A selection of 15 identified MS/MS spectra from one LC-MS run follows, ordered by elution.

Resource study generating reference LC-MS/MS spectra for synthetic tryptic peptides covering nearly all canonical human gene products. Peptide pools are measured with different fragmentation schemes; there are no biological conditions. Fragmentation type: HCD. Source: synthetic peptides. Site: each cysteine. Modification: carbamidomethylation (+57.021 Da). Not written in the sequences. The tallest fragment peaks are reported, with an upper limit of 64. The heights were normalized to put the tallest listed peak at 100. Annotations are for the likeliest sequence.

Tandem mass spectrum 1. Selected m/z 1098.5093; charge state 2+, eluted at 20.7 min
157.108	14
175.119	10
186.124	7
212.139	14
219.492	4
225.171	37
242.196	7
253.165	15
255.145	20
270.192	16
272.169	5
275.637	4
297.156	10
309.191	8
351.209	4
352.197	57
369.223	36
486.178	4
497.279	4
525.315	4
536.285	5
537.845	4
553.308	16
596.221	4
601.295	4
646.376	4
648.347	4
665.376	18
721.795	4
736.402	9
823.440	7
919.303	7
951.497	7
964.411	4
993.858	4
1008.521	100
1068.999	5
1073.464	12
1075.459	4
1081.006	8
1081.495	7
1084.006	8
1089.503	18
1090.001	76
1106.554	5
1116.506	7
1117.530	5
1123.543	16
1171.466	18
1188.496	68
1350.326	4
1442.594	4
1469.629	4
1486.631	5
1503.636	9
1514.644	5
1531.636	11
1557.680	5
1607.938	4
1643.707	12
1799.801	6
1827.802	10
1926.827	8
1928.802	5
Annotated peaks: 1008.521 y10+, 1090.001 precursor-NH3++, 1188.496 b11+, 352.197 y3-NH3+, 369.223 y3+, 255.145 y2-NH3+, 1089.503 precursor-H2O++, 665.376 y6+, 1171.466 b11-NH3+, 553.308 b5+, 270.192 b2+, 1123.543 y11+, 253.165 b2-NH3+, 157.108 y1-H2O+, 1073.464 b10+, 1643.707 y16+, 1531.636 b15+, 1827.802 b18+, 175.119 y1+, 297.156 internal PAQ, 1503.636 a15+, 736.402 y7+, 1926.827 y19+, 242.196 a2+, 823.440 y8+, 951.497 y9+, 1799.801 a18+, 272.169 y2+, 536.285 b5-NH3+, 525.315 a5+, 1442.594 b14-H2O+, 648.347 y6-NH3+, 721.795 b14-H2O++, 497.279 y4+
Possible sequences:
#1 RLPGESGSCEDGQSAPAQPPR (0.99)
Modifications: only the fixed ones
Precursor error: +0.7 ppm

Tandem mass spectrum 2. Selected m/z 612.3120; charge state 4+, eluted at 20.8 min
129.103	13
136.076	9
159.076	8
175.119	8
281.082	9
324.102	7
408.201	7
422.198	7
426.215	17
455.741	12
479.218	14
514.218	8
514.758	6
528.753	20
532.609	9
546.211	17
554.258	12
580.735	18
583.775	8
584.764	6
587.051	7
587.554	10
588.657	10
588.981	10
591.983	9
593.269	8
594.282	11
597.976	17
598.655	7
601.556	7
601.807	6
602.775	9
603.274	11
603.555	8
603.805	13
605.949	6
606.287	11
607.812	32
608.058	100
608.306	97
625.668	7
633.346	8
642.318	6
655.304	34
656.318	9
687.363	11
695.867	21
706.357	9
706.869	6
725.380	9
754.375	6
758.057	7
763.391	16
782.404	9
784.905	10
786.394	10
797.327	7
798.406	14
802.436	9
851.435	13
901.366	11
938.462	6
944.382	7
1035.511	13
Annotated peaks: 608.058 precursor-NH3++++, 608.306 precursor-NH3++++ M+1, 655.304 y5+, 607.812 precursor-H2O++++, 695.867 y12++, 528.753 b9++, 426.215 y7++, 597.976 b16+++, 763.391 y19+++, 798.406 b14++, 479.218 b8++, 851.435 y7+, 1035.511 y9+, 554.258 y4+, 687.363 y17+++, 725.380 y18+++, 532.609 b14+++, 136.076 imm Y, 706.357 b12++, 782.404 y20+++, 802.436 y14++, 175.119 y1+, 159.076 b2+, 587.051 y20++++, 422.198 b7++, 938.462 y8+, 754.375 y6+, 642.318 b11++
Possible sequences:
#1 TGNNYRHNVINKPSPVTYSER (0.99)
Modifications: none
Precursor error: +1.6 ppm

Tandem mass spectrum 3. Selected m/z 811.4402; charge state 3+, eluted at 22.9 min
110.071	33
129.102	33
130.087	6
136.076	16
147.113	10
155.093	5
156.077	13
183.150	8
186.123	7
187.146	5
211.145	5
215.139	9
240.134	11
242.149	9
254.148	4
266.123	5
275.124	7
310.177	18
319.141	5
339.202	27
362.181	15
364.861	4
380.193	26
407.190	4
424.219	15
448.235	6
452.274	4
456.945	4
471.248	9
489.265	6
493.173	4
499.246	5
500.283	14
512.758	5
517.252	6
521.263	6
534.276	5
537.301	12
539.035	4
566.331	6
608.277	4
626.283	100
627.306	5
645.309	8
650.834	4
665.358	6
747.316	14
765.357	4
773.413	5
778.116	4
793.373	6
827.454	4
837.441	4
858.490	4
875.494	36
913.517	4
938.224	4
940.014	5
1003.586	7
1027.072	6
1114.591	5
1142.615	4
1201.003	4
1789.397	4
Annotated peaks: 875.494 y7+, 110.071 imm H, 129.102 y1-H2O+, 339.202 internal PIQ, 380.193 b3+, 310.177 y2+, 136.076 imm Y, 424.219 y3+, 362.181 b3-H2O+, 537.301 y4+, 147.113 y1+, 215.139 a2+, 645.309 b5+, 1003.586 y8+, 665.358 y5+, 521.263 b9-H2O++, 566.331 internal PIQIN, 517.252 b4+, 130.087 y1-NH3+, 1027.072 y17++, 627.306 b5-H2O+, 773.413 b6+, 499.246 b4-H2O+, 650.834 b11++, 407.190 y3-NH3+
Possible sequences:
#1 ELHHQKQGTLQEKPIQINYK (0.99)
Modifications: none
Precursor error: +0.6 ppm

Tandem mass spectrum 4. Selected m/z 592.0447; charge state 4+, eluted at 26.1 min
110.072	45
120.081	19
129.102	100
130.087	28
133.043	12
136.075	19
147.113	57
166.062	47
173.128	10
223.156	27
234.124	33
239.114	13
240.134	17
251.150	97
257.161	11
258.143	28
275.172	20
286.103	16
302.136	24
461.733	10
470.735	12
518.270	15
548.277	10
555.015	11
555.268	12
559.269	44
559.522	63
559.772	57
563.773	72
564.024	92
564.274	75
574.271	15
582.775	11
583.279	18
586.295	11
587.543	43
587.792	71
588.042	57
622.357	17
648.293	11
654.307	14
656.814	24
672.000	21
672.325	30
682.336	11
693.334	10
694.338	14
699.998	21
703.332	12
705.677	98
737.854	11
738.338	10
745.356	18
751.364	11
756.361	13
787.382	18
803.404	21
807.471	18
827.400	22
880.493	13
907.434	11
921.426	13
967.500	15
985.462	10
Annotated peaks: 129.102 y1-H2O+, 705.677 y18+++, 251.150 b2+, 564.024 y19++++ M+1, 564.274 y19++++ M+2, 563.773 y19++++, 587.792 precursor-NH3++++, 588.042 precursor-NH3++++ M+1, 147.113 y1+, 110.072 imm H, 587.543 precursor-H2O++++, 130.087 y1-NH3+, 258.143 y2-NH3+, 223.156 a2+, 656.814 y11++, 672.000 y17+++, 275.172 y2+, 136.075 imm Y, 120.081 imm F, 807.471 y7+, 622.357 y5+, 967.500 y8+, 518.270 b9-H2O++, 133.043 imm C(cam), 751.364 y19+++, 257.161 y2-H2O+, 648.293 y11-NH3++, 548.277 y9++
Possible sequences:
#1 IHTGLRPYDCGQCGKSFIQK (0.99)
Modifications: only the fixed ones
Precursor error: +1.3 ppm

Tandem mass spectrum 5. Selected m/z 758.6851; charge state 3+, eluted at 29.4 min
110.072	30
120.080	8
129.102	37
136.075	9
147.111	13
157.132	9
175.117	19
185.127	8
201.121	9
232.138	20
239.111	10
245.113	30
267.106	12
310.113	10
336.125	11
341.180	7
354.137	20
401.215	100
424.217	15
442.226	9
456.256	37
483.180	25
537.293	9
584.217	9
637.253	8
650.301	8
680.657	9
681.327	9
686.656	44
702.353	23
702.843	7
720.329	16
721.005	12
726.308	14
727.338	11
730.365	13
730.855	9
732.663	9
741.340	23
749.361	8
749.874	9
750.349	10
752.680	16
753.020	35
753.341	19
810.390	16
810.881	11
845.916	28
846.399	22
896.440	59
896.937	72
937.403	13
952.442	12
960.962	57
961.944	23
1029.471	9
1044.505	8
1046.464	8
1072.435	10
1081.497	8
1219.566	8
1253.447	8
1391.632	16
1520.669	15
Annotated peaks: 401.215 y3+, 896.937 y16++ M+1, 896.440 y16++, 960.962 y17++, 686.656 y18+++, 753.020 precursor-NH3+++, 110.072 imm H, 845.916 y15++, 483.180 b4+, 354.137 b3+, 175.117 y1+, 810.390 y14++, 720.329 y6+, 752.680 precursor-H2O+++, 726.308 b7+, 937.403 b17++, 267.106 internal HE, 952.442 y17-NH3++, 336.125 b3-H2O+, 239.111 internal TH, 1029.471 y18++, 136.075 imm Y, 120.080 imm F, 637.253 b6-H2O+
Possible sequences:
#1 DTHETAAVYRSPPEGFDPER (0.90)
Modifications: none
Precursor error: -0.6 ppm

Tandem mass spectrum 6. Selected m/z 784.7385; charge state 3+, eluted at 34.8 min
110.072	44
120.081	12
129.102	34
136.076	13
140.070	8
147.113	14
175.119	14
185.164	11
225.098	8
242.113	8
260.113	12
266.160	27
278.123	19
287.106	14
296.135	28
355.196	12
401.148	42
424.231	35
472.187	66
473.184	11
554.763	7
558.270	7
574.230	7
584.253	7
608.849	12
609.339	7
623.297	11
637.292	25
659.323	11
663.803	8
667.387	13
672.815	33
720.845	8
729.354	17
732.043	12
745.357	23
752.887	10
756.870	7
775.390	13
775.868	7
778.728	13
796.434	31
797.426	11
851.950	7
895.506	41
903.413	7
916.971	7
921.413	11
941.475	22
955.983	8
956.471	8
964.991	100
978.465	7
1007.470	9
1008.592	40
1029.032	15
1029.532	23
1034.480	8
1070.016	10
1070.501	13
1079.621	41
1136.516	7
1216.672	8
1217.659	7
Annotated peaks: 964.991 y16++, 110.072 imm H, 1079.621 y9+, 895.506 y7+, 1008.592 y8+, 424.231 b4+, 672.815 b12++, 796.434 y6+, 296.135 b3+, 266.160 internal HK, 637.292 b11++, 1029.532 y17++ M+1, 278.123 b3-H2O+, 729.354 b13++, 1029.032 y17++, 175.119 y1+, 667.387 y5+, 778.728 precursor-H2O+++, 608.849 y10++, 732.043 y18+++, 355.196 internal KPE, 1007.470 b9+, 225.098 internal SH, 955.983 y16-H2O++, 720.845 b13-NH3++, 663.803 b12-H2O++, 956.471 y16-NH3++, 1216.672 y10+, 584.253 internal PEELD, 1136.516 b10+, 851.950 y14++
Possible sequences:
#1 ASHKPEELDEHALVELELHR (0.99)
Modifications: none
Precursor error: +2.8 ppm

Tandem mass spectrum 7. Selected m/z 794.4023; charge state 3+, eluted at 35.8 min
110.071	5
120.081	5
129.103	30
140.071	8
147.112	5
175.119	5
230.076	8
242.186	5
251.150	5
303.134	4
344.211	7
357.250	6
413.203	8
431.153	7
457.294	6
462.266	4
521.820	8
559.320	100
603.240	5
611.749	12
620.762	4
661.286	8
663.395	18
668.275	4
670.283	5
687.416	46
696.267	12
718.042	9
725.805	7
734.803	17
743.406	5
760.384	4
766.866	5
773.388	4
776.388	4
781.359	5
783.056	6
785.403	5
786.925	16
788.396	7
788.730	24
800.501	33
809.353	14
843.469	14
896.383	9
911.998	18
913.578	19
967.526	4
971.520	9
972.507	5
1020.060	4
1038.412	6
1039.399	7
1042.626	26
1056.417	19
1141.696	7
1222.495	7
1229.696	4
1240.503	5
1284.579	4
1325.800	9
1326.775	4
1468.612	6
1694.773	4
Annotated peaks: 559.320 y5+, 687.416 y6+, 800.501 y7+, 1042.626 y9+, 788.730 precursor-NH3+++, 913.578 y8+, 1056.417 b9+, 911.998 y16++, 663.395 y12++, 734.803 b13++, 786.925 y14++, 843.469 y15++, 809.353 b7+, 611.749 b11-H2O++, 696.267 b6+, 718.042 y19+++, 896.383 b8+, 661.286 b12-H2O++, 413.203 internal PSVE, 521.820 y9++, 230.076 b2+, 431.153 b4+, 1039.399 b9-NH3+, 1222.495 b11-H2O+, 344.211 y6++, 1141.696 y10+, 788.396 precursor-H2O+++, 725.805 b13-H2O++, 1038.412 b9-H2O+, 457.294 y8++, 1468.612 b13+, 251.150 internal HL, 110.071 imm H, 670.283 b12++, 175.119 y1+, 743.406 y13++, 781.359 a7+, 1240.503 b11+, 242.186 internal LK, 668.275 a6+, 620.762 b11++, 462.266 y4+, 967.526 y17-NH3++, 1694.773 b15+
Possible sequences:
#1 NDNSQHLSCPSVELLKPSLSR (0.99)
Modifications: only the fixed ones
Precursor error: +1.9 ppm

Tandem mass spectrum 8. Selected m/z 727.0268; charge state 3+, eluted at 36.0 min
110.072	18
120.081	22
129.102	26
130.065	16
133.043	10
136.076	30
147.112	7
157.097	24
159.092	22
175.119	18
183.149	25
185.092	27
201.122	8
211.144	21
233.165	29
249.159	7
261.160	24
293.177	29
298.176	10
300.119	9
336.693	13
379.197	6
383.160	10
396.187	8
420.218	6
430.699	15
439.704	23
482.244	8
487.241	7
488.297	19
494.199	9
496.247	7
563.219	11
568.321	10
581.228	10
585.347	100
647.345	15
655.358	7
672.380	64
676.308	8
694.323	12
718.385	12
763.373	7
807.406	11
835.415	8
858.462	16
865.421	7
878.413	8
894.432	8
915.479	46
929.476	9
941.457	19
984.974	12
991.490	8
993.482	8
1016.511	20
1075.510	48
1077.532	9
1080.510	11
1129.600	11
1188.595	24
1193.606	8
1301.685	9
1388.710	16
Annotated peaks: 585.347 y6+, 672.380 y7+, 1075.510 y10+, 915.479 y9+, 293.177 y6++, 185.092 internal PS, 183.149 a2+, 157.097 internal PS-CO, 1188.595 y11+, 439.704 b9++, 159.092 imm W, 211.144 b2+, 941.457 y18++, 488.297 y5+, 110.072 imm H, 175.119 y1+, 858.462 y8+, 1388.710 y13+, 430.699 b9-H2O++, 336.693 y7++, 984.974 y19++, 581.228 internal PDSGHS, 298.176 b3+, 133.043 imm C(cam), 568.321 y6-NH3+, 494.199 internal PDSGH, 300.119 internal SPD, 1301.685 y12+, 991.490 b10+, 396.187 b8++, 835.415 y16++, 201.122 internal SL, 655.358 y7-NH3+, 487.241 b10-H2O++, 496.247 b10++
Possible sequences:
#1 LPSPDSGHSLLCGWSPGGKAR (0.99)
Modifications: only the fixed ones
Precursor error: -2.5 ppm

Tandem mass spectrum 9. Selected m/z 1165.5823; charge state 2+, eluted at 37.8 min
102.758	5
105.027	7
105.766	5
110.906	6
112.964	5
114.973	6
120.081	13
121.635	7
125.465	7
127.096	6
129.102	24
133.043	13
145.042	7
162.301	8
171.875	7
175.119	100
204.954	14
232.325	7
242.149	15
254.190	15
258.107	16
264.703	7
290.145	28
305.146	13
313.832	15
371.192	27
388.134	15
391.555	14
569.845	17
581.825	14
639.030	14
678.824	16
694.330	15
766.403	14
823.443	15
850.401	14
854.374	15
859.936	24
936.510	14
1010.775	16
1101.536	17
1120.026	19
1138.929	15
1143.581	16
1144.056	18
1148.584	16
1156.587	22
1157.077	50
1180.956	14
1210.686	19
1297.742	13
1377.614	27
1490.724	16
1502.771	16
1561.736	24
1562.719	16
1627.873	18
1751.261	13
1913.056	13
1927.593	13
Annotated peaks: 175.119 y1+, 1157.077 precursor-NH3++, 290.145 y2+, 1377.614 y12+, 371.192 b3+, 1561.736 y14+, 1156.587 precursor-H2O++, 1210.686 b11+, 1490.724 y13+, 823.443 b7-NH3+, 242.149 b2+, 936.510 b8-NH3+
Possible sequences:
#1 IQELERALSAVSTQQQEEDR (0.90)
Modifications: none
Precursor error: -0.4 ppm

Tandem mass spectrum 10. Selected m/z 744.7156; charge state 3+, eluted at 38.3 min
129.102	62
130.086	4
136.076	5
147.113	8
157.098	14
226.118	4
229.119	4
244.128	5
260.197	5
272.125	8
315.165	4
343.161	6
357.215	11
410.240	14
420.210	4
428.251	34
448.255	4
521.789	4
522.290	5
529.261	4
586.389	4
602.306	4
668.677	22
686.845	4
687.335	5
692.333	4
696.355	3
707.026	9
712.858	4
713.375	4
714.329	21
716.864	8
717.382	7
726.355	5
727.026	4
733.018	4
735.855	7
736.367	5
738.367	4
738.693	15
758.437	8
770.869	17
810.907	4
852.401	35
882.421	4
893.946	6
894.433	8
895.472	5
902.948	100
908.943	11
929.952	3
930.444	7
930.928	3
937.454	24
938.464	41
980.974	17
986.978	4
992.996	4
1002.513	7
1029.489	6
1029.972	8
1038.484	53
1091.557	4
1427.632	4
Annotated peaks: 902.948 y16++, 129.102 y1-H2O+, 938.464 y17++, 428.251 b4+, 668.677 y18+++, 410.240 b4-H2O+, 357.215 b3+, 707.026 y19+++, 147.113 y1+, 894.433 y16-NH3++, 758.437 y7+, 272.125 internal GDV, 930.444 b17++, 1002.513 y18++, 893.946 y16-H2O++, 522.290 y9++ M+1, 260.197 y2+, 448.255 y8++, 521.789 y9++, 315.165 internal DKA, 986.978 b18++, 229.119 b2+, 810.907 y14++, 130.086 y1-NH3+, 586.389 y5+, 529.261 b10-H2O++, 686.845 y12++, 929.952 y17-NH3++
Possible sequences:
#1 IDKAPSFTSQDFHGDVNLLK (0.99)
Modifications: none
Precursor error: +1.2 ppm

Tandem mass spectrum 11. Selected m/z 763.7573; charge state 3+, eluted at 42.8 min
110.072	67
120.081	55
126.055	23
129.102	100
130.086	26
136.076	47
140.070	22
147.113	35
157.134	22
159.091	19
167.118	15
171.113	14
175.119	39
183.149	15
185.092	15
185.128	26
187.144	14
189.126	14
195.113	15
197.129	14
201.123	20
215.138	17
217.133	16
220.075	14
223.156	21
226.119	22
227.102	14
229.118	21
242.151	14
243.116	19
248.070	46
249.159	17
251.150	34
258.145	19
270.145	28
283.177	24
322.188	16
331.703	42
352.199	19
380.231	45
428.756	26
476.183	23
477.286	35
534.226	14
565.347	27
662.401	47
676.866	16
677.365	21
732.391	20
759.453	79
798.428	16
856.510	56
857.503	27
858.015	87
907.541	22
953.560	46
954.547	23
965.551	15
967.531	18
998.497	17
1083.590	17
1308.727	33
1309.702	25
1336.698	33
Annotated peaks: 858.015 y16++, 759.453 y7+, 856.510 y8+, 662.401 y6+, 248.070 b2+, 953.560 y9+, 380.231 y7++, 331.703 y6++, 175.119 y1+, 477.286 y9++, 1336.698 b12+, 565.347 y5+, 428.756 y8++, 283.177 y5++, 476.183 b4+, 907.541 y17++, 998.497 b9+, 220.075 a2+
Possible sequences:
#1 SCLDVPGRLLPQPPPPPPPVR (0.99)
Modifications: only the fixed ones
Precursor error: +1.6 ppm

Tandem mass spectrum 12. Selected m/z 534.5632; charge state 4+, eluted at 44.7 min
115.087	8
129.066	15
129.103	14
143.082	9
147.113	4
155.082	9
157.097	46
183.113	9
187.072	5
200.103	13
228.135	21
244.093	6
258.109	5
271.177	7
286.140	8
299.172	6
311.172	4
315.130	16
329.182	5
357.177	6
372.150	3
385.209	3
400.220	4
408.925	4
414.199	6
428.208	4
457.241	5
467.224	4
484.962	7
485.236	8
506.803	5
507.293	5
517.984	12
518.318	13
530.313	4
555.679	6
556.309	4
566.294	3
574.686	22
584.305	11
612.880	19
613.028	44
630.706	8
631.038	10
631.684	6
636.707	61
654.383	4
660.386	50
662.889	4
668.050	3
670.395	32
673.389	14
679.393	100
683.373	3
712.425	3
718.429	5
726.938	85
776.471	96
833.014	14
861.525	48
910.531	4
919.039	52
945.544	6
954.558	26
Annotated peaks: 679.393 y20+++, 776.471 y14++, 726.938 y13++, 636.707 y18+++, 919.039 y17++, 660.386 y19+++, 861.525 y16++, 157.097 b2+, 613.028 y17+++, 670.395 y12++, 954.558 y18++, 574.686 y16+++, 228.135 b3+, 612.880 y11++, 315.130 internal GAAD, 129.066 internal GA, 129.103 a2+, 833.014 y15++, 518.318 y14+++ M+1, 200.103 internal GAA, 517.984 y14+++, 584.305 b7+, 143.082 internal AA, 115.087 internal AA-CO, 286.140 internal DGL, 484.962 y13+++, 271.177 a4+, 357.177 internal ADGL, 299.172 b4+, 244.093 internal ADG, 555.679 y15+++, 945.544 y18-H2O++, 414.199 b5+, 258.109 internal AAD, 187.072 internal AD, 506.803 y9++, 718.429 y13-NH3++, 147.113 y1+, 556.309 a7+, 530.313 precursor-NH3++++, 408.925 y11+++, 910.531 y17-NH3++, 566.294 b7-H2O+, 385.209 internal DGLV, 683.373 b8+
Possible sequences:
#1 VGAADGLVLDVLGQRRPSLAK (0.99)
Modifications: none
Precursor error: +0.7 ppm

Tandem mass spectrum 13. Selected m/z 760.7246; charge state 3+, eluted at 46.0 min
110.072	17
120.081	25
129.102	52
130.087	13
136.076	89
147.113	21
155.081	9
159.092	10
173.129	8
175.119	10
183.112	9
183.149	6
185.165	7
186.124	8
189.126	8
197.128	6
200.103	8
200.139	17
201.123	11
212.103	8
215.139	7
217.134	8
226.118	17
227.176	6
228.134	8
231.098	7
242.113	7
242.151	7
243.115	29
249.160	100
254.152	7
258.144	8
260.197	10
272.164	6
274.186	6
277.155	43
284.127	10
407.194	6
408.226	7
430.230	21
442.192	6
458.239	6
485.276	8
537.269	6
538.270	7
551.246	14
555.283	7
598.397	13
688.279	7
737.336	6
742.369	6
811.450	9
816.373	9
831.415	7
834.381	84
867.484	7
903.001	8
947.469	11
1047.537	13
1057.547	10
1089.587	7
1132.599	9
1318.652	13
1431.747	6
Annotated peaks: 249.160 a2+, 136.076 imm Y, 834.381 y7+, 129.102 y1-H2O+, 277.155 b2+, 147.113 y1+, 551.246 y5+, 130.087 y1-NH3+, 1318.652 y12+, 947.469 y8+, 159.092 imm W, 1057.547 y9-H2O+, 1132.599 y10+, 816.373 y7-H2O+, 186.124 internal GK, 258.144 y2-H2O+, 231.098 internal TE, 688.279 internal PWGSME, 831.415 y15++, 407.194 y3+, 737.336 y6+, 1431.747 y13+
Possible sequences:
#1 LYLGTATELGEGKIPWGSMEK (0.99)
Modifications: none
Precursor error: +0.5 ppm

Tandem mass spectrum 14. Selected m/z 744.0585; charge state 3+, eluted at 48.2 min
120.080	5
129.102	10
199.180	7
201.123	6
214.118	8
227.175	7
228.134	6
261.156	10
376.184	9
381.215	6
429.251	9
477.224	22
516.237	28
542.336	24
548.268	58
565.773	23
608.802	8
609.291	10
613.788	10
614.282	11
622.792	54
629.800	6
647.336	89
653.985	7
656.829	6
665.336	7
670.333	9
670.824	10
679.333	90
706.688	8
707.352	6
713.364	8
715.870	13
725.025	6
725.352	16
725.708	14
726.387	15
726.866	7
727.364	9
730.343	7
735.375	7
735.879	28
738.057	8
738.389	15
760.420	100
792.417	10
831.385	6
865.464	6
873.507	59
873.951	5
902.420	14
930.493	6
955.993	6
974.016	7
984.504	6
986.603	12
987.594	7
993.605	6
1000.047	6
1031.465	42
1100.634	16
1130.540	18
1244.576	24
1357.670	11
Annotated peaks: 760.420 y8+, 679.333 b12++, 647.336 y7+, 873.507 y9+, 548.268 y6+, 622.792 b11++, 1031.465 b9+, 735.879 b13++, 516.237 b9++, 1244.576 b11+, 565.773 b10++, 1130.540 b10+, 1100.634 y11+, 738.389 precursor-NH3+++, 902.420 b8+, 614.282 b11-NH3++, 1357.670 b12+, 670.824 b12-NH3++, 792.417 b14++, 261.156 y3+, 613.788 b11-H2O++, 129.102 y1-H2O+, 670.333 b12-H2O++, 376.184 y4+, 727.364 b13-NH3++, 214.118 internal VN, 738.057 precursor-H2O+++, 227.175 internal LL, 199.180 internal LL-CO, 726.866 b13-H2O++, 730.343 b6+, 831.385 b7+, 201.123 b2+, 228.134 internal NL
Possible sequences:
#1 SLDREETAEVNLLLVATDGGK (0.99)
Modifications: none
Precursor error: +2.2 ppm

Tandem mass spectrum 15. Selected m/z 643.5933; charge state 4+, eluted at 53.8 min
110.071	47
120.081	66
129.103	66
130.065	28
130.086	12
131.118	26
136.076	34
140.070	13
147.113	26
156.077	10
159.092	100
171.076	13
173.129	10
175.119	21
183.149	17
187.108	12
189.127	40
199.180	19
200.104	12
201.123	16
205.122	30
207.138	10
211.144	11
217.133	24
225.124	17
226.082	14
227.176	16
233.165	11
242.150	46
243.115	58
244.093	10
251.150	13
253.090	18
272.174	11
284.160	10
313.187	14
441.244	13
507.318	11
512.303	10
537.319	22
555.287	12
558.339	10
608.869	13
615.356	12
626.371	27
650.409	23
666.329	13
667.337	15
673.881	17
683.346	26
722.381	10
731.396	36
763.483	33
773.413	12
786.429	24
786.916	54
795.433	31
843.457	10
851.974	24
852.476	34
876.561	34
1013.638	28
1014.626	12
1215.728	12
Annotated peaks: 159.092 imm W, 129.103 y1-H2O+, 120.081 imm F, 786.916 y13-NH3++, 110.071 imm H, 242.150 b2+, 731.396 y12++, 876.561 y7+, 852.476 y14++ M+1, 763.483 y6+, 795.433 y13++, 1013.638 y8+, 683.346 b6+, 147.113 y1+, 786.429 y13-H2O++, 851.974 y14++, 650.409 y5+, 537.319 y4+, 199.180 internal LI-CO, 673.881 y11++, 225.124 b2-NH3+, 227.176 internal LI, 313.187 b3+, 441.244 b4+, 666.329 b6-NH3+, 251.150 internal HL, 130.086 y1-NH3+, 555.287 b5+, 1215.728 y10+, 200.104 internal QA, 507.318 y8++, 722.381 y12-H2O++, 843.457 y14-NH3++, 244.093 internal QD
Possible sequences:
#1 LQAQNQWLQDMTTHLILRSFK (0.99)
Modifications: none
Precursor error: +0.5 ppm